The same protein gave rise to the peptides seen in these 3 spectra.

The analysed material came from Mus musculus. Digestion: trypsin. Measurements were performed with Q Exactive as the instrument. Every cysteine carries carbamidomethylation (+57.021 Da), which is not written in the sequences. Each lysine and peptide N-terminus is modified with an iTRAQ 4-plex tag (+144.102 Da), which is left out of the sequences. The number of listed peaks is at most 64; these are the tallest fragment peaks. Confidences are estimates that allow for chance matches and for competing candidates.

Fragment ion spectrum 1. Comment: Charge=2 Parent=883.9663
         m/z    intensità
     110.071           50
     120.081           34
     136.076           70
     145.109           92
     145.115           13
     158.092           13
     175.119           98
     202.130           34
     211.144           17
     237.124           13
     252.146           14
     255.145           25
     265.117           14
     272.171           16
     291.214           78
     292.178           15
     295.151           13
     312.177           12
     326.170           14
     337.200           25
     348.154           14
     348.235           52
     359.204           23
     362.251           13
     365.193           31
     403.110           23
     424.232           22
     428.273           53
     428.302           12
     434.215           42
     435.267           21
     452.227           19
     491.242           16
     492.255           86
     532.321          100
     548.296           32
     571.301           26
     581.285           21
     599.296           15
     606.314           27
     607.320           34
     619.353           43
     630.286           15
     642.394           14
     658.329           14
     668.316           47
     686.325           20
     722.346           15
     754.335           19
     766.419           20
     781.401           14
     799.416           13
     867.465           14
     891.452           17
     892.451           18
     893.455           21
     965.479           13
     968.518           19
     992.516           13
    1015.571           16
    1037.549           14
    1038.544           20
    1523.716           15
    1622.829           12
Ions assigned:
m/z 291.214: y1 +K
m/z 348.235: y2 +G
m/z 435.267: y3 +S
m/z 532.321: y4 +P
m/z 619.353: y5 +S
m/z 766.419: y6 +F
m/z 867.465: y7 +T
m/z 968.518: y8 +T
m/z 202.130: b1 +G
m/z 365.193: b2 +Y
m/z 452.227: b3 +S
m/z 599.296: b4 +F
m/z 686.325: b5 +S
m/z 799.416: b6 +L
m/z 434.215: b3-H2O
m/z 581.285: b4-H2O
m/z 668.316: b5-H2O
m/z 781.401: b6-H2O
m/z 337.200: a2
m/z 424.232: a3
m/z 571.301: a4
m/z 658.329: a5
m/z 120.081: F immonium
m/z 136.076: Y immonium
m/z 145.109: cleaved tag
Best hit: GYSFSLTTFSPSGK [0.99]

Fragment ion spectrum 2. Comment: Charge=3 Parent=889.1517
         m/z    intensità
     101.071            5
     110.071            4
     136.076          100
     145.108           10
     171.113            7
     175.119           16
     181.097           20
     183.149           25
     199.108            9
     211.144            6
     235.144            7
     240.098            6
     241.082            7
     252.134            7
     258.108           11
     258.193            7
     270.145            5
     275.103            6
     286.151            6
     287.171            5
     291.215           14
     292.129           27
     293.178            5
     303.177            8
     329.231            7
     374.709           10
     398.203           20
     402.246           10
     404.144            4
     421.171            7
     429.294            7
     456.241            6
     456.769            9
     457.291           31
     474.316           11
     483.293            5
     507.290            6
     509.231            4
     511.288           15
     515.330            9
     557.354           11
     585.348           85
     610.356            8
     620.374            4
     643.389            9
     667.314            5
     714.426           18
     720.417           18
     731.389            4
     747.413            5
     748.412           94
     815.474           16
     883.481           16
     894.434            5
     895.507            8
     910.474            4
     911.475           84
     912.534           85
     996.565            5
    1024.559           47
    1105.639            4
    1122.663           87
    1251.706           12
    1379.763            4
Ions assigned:
m/z 175.119: y1 +R
m/z 303.177: y2 +Q
m/z 402.246: y3 +V
m/z 515.330: y4 +L
m/z 643.389: y5 +Q
m/z 714.426: y6 +A
m/z 815.474: y7 +T
m/z 912.534: y8 +P
m/z 456.769: y8 2+
m/z 1122.663: y10 +PI
m/z 1251.706: y11 +E
m/z 1379.763: y12 +Q
m/z 258.193: b1 +L
m/z 329.231: b2 +A
m/z 457.291: b3 +Q
m/z 585.348: b4 +Q
m/z 748.412: b5 +Y
m/z 911.475: b6 +Y
m/z 1024.559: b7 +L
m/z 286.151: y2-NH3
m/z 895.507: y8-NH3
m/z 1105.639: y10-NH3
m/z 731.389: b5-NH3
m/z 429.294: a3
m/z 557.354: a4
m/z 720.417: a5
m/z 996.565: a7
m/z 883.481: parent-NH3 3+
m/z 171.113: int. PT-CO
m/z 181.097: int. PT-H2O
m/z 183.149: int. PI-CO
m/z 199.108: int. PT
m/z 211.144: int. PI
m/z 240.098: int. QE-H2O
m/z 252.134: int. PTA-H2O
m/z 258.108: int. QE
m/z 270.145: int. PTA
m/z 292.129: int. QY
m/z 398.203: int. PTAQ
m/z 421.171: int. YQE
m/z 511.288: int. PTAQL
m/z 610.356: int. PTAQLV
m/z 101.071: Q immonium
m/z 136.076: Y immonium
m/z 145.108: cleaved tag
Best hit: LAQQYYLVYQEPIPTAQLVQR [0.99]

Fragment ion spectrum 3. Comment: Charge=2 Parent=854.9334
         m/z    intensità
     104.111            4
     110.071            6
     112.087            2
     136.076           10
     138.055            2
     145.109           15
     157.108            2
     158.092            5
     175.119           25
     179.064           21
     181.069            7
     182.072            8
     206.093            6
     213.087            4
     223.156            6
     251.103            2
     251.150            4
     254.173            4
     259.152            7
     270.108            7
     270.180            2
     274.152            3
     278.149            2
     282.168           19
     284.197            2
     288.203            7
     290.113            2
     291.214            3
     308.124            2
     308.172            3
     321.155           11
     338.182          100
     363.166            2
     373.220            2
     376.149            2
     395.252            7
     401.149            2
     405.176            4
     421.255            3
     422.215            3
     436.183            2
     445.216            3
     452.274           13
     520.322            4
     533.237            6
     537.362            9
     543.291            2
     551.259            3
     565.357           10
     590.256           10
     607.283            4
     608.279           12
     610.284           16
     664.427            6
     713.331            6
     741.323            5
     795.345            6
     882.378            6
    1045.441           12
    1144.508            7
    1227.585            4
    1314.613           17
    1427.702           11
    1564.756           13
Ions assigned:
m/z 175.119: y1 +R
m/z 338.182: y2 +Y
m/z 607.283: y5 +GPD
m/z 795.345: y7 +GM
m/z 882.378: y8 +S
m/z 1045.441: y9 +Y
m/z 1144.508: y10 +V
m/z 1314.613: y12 +GL
m/z 1427.702: y13 +I
m/z 282.168: b1 +H
m/z 395.252: b2 +I
m/z 452.274: b3 +G
m/z 565.357: b4 +L
m/z 664.427: b5 +V
m/z 157.108: y1-H2O
m/z 158.092: y1-NH3
m/z 321.155: y2-NH3
m/z 436.183: y3-NH3
m/z 533.237: y4-NH3
m/z 590.256: y5-NH3
m/z 254.173: a1
m/z 537.362: a4
m/z 213.087: int. PD
m/z 251.103: int. YS
m/z 270.108: int. GPD
m/z 270.180: int. GLV
m/z 284.197: int. IGL
m/z 290.113: int. YSG-H2O
m/z 308.124: int. YSG
m/z 376.149: int. PDY
m/z 401.149: int. MGPD
m/z 110.071: H immonium
m/z 112.087: R-NH3 immonium
m/z 136.076: Y immonium
m/z 145.109: cleaved tag
Best hit: HIGLVYSGMGPDYR [0.99]

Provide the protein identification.
Proteasome subunit alpha type-2 (Psma2, P49722).

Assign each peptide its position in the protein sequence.
GYSFSLTTFSPSGK (5-18), HIGLVYSGMGPDYR (71-84), LAQQYYLVYQEPIPTAQLVQR (93-113).

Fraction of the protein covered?
Out of 234 residues, 49; that is 21%.